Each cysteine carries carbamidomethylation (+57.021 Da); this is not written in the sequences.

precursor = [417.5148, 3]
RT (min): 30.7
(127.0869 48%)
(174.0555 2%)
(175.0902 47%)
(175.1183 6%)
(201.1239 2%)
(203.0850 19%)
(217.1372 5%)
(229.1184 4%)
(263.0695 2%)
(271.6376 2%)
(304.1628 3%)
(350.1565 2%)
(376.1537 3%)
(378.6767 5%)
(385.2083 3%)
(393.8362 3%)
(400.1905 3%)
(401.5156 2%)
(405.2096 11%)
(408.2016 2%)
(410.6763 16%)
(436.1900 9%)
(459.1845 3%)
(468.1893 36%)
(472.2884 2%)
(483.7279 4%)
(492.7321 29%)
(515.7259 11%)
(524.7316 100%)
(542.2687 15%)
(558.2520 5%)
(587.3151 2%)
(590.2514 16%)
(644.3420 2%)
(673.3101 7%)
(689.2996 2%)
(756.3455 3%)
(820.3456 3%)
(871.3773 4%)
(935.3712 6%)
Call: AMLDM[+15.9949]MHTER
Probability: 0.80
Close rivals: AMLDMM[+15.9949]HTER (0.20)
These differ only in where the modification sits.
Protein: Receptor-type tyrosine-protein phosphatase alpha (PTPRA, P18433)
Protein positions: 457-466
Protein's organism: Homo sapiens
Measured neutral mass: 1249.523 Da
What each peak is for the leading candidate:
y8 2+ 524.7316
a2 175.0902
y7 2+ 468.1893
y8-CH4SO 2+ 492.7321
b2 203.0850
y9 2+ 590.2514
y6 2+ 410.6763
y4 542.2687
y8-H2O 2+ 515.7259
y3 405.2096
y7-CH4SO 2+ 436.1900
y5 673.3101
y7 935.3712
y1 175.1183
y6-CH4SO 2+ 378.6767
y9-CH4SO 2+ 558.2520
int LD 229.1184
y7-CH4SO 871.3773
y6 820.3456
int LDM[+15.9949] 376.1537
y2 304.1628
y7-H2O 2+ 459.1845
y6-CH4SO 756.3455
y9 3+ 393.8362
y8 3+ 350.1565
int LD-CO 201.1239
y4 2+ 271.6376
int DM[+15.9949] 263.0695

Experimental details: Sample source (organism): Homo sapiens. Fragmented by HCD.